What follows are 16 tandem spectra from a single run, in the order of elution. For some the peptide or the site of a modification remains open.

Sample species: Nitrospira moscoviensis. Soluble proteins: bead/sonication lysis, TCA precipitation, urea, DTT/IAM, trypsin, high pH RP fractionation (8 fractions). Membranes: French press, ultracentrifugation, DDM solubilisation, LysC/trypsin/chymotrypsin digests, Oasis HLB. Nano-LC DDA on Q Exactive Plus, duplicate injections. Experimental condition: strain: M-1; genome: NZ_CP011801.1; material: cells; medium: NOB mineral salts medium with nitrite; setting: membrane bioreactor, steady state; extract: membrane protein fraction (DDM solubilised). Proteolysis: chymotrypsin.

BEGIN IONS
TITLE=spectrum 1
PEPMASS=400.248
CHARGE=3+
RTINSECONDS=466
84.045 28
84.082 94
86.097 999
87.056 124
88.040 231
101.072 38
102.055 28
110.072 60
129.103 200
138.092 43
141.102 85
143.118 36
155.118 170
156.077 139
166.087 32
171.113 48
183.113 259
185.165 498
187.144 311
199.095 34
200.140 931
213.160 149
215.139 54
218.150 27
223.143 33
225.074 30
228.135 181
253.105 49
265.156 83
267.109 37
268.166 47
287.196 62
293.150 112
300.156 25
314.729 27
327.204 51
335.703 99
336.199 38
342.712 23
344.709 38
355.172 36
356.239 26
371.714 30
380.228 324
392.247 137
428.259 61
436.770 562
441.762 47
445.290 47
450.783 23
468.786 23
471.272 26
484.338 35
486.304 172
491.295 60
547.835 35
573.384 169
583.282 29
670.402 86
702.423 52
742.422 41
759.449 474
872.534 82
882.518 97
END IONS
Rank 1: NLVLGEKRAKA
Match probability: 0.90
Mods: none
Share of listed intensity explained: 66%
Order taken from the database: N1-L2, R8-A9, K10-A11
Peak labels: 84.045 (immonium E-H2O), 84.082 (immonium K-NH3), 86.097 (immonium L/I), 87.056 (a(1)), 102.055 (immonium E), 143.118 (internal LG-CO), 171.113 (internal LG), 185.165 (internal LV-CO), 200.140 (a(2)), 213.160 (internal LV), 218.150 (y(2)), 228.135 (b(2)), 287.196 (y(5) 2+), 300.156 (internal LGE), 327.204 (b(3)), 342.712 (y(6)-H2O 2+), 356.239 (internal KRA), 371.714 (y(7)-NH3 2+), 380.228 (y(7) 2+), 428.259 (y(4)-NH3), 436.770 (y(8) 2+), 445.290 (y(4)), 484.338 (internal KRAK), 486.304 (y(9) 2+), 491.295 (b(9) 2+), 573.384 (y(5)), 702.423 (y(6)), 742.422 (y(7)-NH3), 759.449 (y(7)), 872.534 (y(8))

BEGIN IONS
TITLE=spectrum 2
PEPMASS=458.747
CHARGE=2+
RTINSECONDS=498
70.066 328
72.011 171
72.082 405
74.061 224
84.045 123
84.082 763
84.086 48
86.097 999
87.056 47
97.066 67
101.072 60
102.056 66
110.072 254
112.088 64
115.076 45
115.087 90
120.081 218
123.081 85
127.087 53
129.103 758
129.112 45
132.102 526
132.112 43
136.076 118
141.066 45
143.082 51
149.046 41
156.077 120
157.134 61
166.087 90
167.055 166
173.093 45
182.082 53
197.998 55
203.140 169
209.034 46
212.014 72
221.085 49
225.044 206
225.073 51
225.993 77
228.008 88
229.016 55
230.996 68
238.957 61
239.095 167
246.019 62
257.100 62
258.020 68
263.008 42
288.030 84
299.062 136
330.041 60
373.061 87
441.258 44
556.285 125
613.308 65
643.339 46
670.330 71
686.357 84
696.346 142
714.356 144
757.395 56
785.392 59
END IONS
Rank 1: AARAADGTAL
Match probability: 0.95
Mods: none
Share of listed intensity explained: 32%
Organism: Nitrospira moscoviensis
Order taken from the database: R3-A5
Peak labels: 74.061 (immonium T), 86.097 (immonium L/I), 112.088 (immonium R-NH3), 115.087 (a(2)), 132.102 (y(1)), 143.082 (b(2)), 203.140 (y(2)), 441.258 (b(5)), 556.285 (b(6)), 613.308 (b(7)), 686.357 (a(8)), 696.346 (b(8)-H2O), 714.356 (b(8)), 757.395 (a(9)), 785.392 (b(9))

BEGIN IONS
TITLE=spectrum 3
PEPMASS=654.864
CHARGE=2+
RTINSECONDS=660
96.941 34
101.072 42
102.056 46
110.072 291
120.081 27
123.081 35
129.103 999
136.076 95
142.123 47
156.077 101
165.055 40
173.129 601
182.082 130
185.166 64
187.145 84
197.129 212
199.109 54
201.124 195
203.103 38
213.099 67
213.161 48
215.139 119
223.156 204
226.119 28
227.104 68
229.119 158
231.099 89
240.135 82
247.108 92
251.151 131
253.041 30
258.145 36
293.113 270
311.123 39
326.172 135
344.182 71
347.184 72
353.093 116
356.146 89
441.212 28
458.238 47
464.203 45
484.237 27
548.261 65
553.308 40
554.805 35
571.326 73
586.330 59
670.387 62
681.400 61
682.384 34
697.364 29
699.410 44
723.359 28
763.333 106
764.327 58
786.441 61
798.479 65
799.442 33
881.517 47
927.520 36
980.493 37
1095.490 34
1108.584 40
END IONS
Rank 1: TVKGGTNKIVEY
Match probability: 0.85
Mods: none
Share of listed intensity explained: 25%
Organism: Nitrospira moscoviensis
Order taken from the database: T1-V2, G4-K8, I9-V10
Peak labels: 102.056 (immonium E), 136.076 (immonium Y), 173.129 (a(2)), 182.082 (y(1)), 201.124 (b(2)), 293.113 (y(2)-H2O), 311.123 (y(2)), 554.805 (y(10) 2+), 786.441 (b(8)), 881.517 (b(9)-H2O), 980.493 (y(9)), 1108.584 (y(10))

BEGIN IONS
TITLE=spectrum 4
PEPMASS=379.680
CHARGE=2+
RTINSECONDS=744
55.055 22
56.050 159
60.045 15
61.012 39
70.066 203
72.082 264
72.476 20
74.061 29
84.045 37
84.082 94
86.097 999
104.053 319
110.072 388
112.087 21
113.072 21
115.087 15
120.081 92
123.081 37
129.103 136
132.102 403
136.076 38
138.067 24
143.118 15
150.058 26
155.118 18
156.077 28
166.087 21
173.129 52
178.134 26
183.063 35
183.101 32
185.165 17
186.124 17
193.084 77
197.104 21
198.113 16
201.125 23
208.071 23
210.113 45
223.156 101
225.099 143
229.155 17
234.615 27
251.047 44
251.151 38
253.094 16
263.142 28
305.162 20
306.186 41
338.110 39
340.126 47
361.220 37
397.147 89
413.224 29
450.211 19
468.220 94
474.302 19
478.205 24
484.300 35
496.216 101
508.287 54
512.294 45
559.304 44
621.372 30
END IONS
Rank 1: SHDGVML
Match probability: 0.80
Peak labels: 60.045 (a(1)), 72.082 (immonium V), 86.097 (immonium L/I), 104.053 (immonium M), 110.072 (immonium H), 132.102 (y(1)), 197.104 (a(2)), 225.099 (b(2)), 253.094 (internal HD), 263.142 (y(2)), 340.126 (b(3)), 397.147 (b(4)), 468.220 (a(5)), 478.205 (b(5)-H2O), 496.216 (b(5))

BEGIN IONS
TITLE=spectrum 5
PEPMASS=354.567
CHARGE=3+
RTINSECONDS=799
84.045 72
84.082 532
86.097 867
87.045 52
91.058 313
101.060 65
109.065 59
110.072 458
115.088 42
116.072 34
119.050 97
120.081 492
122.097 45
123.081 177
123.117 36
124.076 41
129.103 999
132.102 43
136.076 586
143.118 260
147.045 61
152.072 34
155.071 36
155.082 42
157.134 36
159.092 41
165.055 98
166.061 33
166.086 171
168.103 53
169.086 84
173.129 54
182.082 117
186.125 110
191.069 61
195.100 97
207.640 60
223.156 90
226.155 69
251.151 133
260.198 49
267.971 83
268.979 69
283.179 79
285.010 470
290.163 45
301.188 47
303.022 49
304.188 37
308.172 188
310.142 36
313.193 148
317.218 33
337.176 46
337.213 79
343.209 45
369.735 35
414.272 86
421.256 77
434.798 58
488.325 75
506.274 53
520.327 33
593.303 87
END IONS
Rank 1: GLHLVKPGKL
Match probability: 0.98
Mods: none
Share of listed intensity explained: 32%
Organism: Nitrospira moscoviensis
Order taken from the database: G1-H3
Peak labels: 84.082 (immonium K-NH3), 86.097 (immonium L/I), 110.072 (immonium H), 132.102 (y(1)), 143.118 (a(2)), 207.640 (y(4) 2+), 260.198 (y(2)), 283.179 (internal KPG), 290.163 (b(3)-H2O), 308.172 (b(3)), 317.218 (y(3)), 414.272 (y(4)), 421.256 (b(4)), 520.327 (b(5))

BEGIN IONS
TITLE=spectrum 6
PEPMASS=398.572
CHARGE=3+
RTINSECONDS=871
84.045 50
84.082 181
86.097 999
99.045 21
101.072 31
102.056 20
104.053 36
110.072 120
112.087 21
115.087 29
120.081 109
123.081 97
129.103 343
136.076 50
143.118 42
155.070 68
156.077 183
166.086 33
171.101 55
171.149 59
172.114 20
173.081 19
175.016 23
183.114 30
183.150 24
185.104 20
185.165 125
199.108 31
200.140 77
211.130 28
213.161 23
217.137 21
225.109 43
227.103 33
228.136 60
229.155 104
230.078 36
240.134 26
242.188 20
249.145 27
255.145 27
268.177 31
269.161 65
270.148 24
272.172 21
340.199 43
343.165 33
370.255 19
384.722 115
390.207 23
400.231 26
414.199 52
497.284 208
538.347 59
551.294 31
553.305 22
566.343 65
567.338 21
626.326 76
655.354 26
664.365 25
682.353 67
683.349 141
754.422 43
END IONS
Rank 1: VLNLKEPGAPR
Match probability: 0.98
Mods: none
Share of listed intensity explained: 40%
Organism: Nitrospira moscoviensis
Order taken from the database: V1-L2, N3-L4, G8-A9, P10-R11
Peak labels: 84.045 (immonium E-H2O), 84.082 (immonium K-NH3), 86.097 (immonium L/I), 102.056 (immonium E), 112.087 (immonium R-NH3), 185.165 (a(2)), 213.161 (b(2)), 249.145 (y(5) 2+), 255.145 (y(2)-NH3), 272.172 (y(2)), 400.231 (y(4)), 497.284 (y(5)), 626.326 (y(6)), 754.422 (y(7))

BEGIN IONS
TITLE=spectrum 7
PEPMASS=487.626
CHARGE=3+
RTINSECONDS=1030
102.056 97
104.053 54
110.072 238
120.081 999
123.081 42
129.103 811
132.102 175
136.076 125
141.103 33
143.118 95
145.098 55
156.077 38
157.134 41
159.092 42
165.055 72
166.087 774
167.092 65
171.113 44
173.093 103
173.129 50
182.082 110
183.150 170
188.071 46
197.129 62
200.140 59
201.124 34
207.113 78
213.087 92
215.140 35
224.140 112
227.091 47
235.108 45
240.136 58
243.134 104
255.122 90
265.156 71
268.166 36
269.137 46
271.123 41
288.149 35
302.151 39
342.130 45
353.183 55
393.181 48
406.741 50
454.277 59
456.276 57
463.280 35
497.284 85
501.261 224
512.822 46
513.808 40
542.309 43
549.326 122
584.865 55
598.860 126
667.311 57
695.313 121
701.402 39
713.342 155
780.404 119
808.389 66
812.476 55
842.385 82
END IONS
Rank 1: ADRAKAAKITAVVF
Match probability: 0.98
Mods: none
Share of listed intensity explained: 34%
Organism: Nitrospira moscoviensis
Order taken from the database: A1-K5, A6-K8
Peak labels: 120.081 (immonium F), 166.087 (y(1)), 167.092 (y(1) M+1), 265.156 (y(2)), 406.741 (b(8) 2+), 454.277 (b(9)-H2O 2+), 463.280 (b(9) 2+), 513.808 (b(10) 2+), 542.309 (b(5)), 549.326 (b(11) 2+), 598.860 (b(12) 2+), 812.476 (b(8))

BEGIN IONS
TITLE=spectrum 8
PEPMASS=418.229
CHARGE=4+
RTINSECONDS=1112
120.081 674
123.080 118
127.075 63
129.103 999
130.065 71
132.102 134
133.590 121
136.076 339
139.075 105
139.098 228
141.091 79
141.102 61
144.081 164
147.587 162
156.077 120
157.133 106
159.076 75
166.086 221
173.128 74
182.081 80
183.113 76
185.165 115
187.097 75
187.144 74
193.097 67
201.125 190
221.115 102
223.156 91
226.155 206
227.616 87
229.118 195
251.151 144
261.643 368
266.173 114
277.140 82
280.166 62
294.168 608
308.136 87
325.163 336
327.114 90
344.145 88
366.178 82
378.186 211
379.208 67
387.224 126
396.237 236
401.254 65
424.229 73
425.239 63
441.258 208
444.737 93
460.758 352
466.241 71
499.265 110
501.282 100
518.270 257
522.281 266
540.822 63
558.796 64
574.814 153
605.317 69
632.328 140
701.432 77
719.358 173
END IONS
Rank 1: RHLDLDAINRSRGF
Match probability: 0.99
Mods: none
Share of listed intensity explained: 40%
Organism: Nitrospira moscoviensis
Order taken from the database: R1-H2, I8-R10, R12-G13
Peak labels: 120.081 (immonium F), 139.075 (b(2)-NH3 2+), 147.587 (b(2) 2+), 166.086 (y(1)), 261.643 (b(4) 2+), 266.173 (a(2)), 277.140 (b(2)-NH3), 294.168 (b(2)), 344.145 (internal DLD), 366.178 (internal HLD), 379.208 (y(3)), 425.239 (y(7) 2+), 460.758 (y(8) 2+), 466.241 (y(4)), 518.270 (y(9) 2+), 522.281 (b(4)), 574.814 (y(10) 2+), 605.317 (y(5)-NH3), 632.328 (y(11) 2+), 719.358 (y(6)-NH3)

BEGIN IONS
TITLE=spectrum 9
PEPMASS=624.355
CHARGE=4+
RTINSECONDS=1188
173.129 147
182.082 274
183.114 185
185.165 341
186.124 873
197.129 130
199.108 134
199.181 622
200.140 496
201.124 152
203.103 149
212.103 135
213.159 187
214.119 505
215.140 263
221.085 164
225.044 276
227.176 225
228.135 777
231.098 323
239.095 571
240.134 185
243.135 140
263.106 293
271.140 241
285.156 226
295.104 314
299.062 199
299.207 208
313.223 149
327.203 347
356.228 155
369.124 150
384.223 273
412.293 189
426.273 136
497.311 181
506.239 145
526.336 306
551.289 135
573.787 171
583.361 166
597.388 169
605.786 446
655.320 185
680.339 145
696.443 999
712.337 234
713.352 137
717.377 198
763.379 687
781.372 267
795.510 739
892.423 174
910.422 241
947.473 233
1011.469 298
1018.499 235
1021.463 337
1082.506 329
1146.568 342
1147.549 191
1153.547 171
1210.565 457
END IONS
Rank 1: not identified

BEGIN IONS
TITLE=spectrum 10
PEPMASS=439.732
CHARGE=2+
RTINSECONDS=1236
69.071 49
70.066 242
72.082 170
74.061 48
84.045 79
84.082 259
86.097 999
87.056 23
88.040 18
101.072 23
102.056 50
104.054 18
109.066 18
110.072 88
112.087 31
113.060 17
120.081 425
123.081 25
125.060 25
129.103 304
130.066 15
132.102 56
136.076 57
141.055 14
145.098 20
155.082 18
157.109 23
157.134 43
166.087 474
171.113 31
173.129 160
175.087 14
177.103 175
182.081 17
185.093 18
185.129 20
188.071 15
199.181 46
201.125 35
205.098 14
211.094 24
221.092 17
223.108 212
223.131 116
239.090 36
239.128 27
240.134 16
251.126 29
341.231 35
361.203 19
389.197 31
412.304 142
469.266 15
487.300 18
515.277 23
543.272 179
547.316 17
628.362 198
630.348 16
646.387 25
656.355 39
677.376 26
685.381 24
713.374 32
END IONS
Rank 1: RMTPGIGF
Match probability: 0.55
Peak labels: 70.066 (immonium P), 74.061 (immonium T), 86.097 (immonium L/I), 104.054 (immonium M), 112.087 (immonium R-NH3), 120.081 (immonium F), 155.082 (internal PG), 166.087 (y(1)), 171.113 (internal GI), 205.098 (y(2)-H2O), 223.108 (y(2)), 361.203 (a(3)), 389.197 (b(3)), 515.277 (a(5)), 543.272 (b(5)), 628.362 (a(6)), 656.355 (b(6)), 685.381 (a(7)), 713.374 (b(7))

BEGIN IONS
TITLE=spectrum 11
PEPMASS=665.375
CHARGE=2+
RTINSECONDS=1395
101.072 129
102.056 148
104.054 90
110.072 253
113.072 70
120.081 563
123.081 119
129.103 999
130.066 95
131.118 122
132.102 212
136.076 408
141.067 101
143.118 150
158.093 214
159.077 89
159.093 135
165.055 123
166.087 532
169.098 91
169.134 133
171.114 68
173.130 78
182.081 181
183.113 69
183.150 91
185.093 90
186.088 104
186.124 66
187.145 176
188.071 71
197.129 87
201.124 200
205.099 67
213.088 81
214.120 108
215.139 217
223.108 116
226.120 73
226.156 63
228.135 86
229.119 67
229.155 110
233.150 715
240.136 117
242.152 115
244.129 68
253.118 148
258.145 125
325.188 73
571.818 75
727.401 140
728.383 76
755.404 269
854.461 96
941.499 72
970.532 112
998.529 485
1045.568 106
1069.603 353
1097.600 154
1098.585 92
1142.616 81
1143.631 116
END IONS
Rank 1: LLRGGEEVSGVTL
Match probability: 0.95
Mods: none
Share of listed intensity explained: 30%
Organism: Nitrospira moscoviensis
Order taken from the database: L1-E7
Peak labels: 102.056 (immonium E), 132.102 (y(1)), 215.139 (y(2)-H2O), 226.120 (internal VSG-H2O), 233.150 (y(2)), 240.136 (internal GVT-H2O), 244.129 (internal VSG), 258.145 (internal GVT), 755.404 (b(7)), 854.461 (b(8)), 941.499 (b(9)), 970.532 (a(10)), 998.529 (b(10)), 1069.603 (a(11)), 1097.600 (b(11))

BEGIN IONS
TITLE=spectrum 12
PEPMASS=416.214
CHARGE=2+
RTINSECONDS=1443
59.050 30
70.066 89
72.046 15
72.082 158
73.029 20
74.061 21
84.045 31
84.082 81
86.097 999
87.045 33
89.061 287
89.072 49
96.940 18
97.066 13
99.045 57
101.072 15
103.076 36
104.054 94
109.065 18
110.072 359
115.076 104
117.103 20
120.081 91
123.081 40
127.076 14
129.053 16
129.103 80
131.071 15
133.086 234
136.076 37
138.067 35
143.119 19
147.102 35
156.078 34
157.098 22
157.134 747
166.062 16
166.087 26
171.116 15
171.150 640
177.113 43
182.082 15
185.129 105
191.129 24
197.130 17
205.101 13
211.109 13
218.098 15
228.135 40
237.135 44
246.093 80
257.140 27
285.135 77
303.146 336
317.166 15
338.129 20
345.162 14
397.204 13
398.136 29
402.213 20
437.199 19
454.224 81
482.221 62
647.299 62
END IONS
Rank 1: not identified

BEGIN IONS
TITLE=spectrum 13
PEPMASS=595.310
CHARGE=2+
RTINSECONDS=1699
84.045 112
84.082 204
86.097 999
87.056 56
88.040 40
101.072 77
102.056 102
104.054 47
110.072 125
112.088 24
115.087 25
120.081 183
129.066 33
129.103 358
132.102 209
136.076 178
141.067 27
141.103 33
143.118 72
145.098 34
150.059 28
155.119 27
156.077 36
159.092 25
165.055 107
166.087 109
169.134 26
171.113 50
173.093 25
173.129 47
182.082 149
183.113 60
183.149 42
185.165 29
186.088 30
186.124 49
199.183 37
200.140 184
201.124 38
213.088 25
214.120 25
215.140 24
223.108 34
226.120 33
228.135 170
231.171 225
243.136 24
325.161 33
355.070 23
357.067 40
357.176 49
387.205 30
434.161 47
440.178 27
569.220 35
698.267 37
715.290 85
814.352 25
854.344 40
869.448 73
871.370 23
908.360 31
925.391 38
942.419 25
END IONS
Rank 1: unidentified

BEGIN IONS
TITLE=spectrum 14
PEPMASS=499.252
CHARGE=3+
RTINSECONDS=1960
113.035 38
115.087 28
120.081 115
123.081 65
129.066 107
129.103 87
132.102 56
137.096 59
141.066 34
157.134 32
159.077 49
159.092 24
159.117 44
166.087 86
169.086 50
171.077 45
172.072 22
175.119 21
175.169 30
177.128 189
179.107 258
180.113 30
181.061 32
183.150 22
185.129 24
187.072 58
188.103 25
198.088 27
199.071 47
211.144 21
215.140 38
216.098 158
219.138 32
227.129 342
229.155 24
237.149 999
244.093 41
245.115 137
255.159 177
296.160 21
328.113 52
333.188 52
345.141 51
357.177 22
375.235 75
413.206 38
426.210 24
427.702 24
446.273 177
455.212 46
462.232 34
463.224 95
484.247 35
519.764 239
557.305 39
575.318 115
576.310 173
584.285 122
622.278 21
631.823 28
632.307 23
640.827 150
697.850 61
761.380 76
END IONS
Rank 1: not identified

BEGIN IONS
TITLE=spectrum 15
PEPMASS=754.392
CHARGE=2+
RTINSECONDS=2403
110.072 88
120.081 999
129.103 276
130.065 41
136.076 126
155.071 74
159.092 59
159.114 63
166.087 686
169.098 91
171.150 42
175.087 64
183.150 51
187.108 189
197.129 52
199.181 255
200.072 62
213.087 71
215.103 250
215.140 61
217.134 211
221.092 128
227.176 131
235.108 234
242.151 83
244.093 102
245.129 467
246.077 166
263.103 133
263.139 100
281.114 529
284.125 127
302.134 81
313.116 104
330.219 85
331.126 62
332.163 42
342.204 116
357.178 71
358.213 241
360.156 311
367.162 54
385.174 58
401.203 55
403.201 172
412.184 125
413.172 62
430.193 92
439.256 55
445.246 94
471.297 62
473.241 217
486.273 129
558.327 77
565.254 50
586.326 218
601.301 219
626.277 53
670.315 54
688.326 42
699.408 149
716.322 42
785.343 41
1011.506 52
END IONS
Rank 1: IIDPFIQDSVVDF
Match probability: 0.98
Mods: none
Share of listed intensity explained: 54%
Organism: Nitrospira moscoviensis
Order taken from the database: Q7-V11
Peak labels: 120.081 (immonium F), 166.087 (y(1)), 199.181 (a(2)), 227.176 (b(2)), 263.103 (y(2)-H2O), 281.114 (y(2)), 284.125 (internal DSV-H2O), 302.134 (internal DSV), 313.116 (internal QDS-H2O), 331.126 (internal QDS), 342.204 (b(3)), 357.178 (internal IQD), 358.213 (internal PFI), 360.156 (internal DPF), 401.203 (internal DSVV), 430.193 (internal QDSV), 439.256 (b(4)), 473.241 (internal IDPF), 486.273 (internal PFIQ), 558.327 (a(5)), 586.326 (b(5)), 601.301 (internal PFIQD), 699.408 (b(6))

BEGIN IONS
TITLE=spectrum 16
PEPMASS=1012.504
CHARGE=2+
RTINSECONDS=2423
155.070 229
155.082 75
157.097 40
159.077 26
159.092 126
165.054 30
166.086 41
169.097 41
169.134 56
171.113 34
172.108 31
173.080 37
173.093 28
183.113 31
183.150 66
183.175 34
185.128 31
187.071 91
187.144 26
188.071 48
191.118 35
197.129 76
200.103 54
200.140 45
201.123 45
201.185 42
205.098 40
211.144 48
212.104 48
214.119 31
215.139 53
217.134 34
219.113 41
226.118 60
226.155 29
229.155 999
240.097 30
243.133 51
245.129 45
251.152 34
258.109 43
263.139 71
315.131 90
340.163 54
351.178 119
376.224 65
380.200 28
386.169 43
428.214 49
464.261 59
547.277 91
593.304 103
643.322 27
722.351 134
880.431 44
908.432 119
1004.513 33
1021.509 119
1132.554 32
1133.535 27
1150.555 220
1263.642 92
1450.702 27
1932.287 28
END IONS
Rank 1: VNHLEEWLEIGEQAFPL
Match probability: 0.90
Mods: none
Share of listed intensity explained: 67%
Organism: Nitrospira moscoviensis
Order taken from the database: V1-N2, G11-A14, P16-L17
Peak labels: 159.077 (internal GE-CO), 159.092 (immonium W), 171.113 (internal IG), 172.108 (internal QA-CO), 187.071 (internal GE), 191.118 (internal AF-CO), 200.103 (internal QA), 211.144 (y(2)-H2O), 214.119 (b(2)), 215.139 (internal LE-CO), 217.134 (internal FP-CO), 219.113 (internal AF), 229.155 (y(2)), 240.097 (internal EQ-H2O), 243.133 (internal LE), 245.129 (internal FP), 251.152 (internal HL), 258.109 (internal EQ), 315.131 (internal GEQ), 351.178 (b(3)), 376.224 (y(3)), 386.169 (internal GEQA), 428.214 (internal IGEQ), 464.261 (b(4)), 593.304 (b(5)), 722.351 (b(6)), 880.431 (a(7)), 908.432 (b(7)), 1021.509 (b(8)), 1132.554 (b(9)-H2O), 1133.535 (b(9)-NH3), 1150.555 (b(9)), 1263.642 (b(10))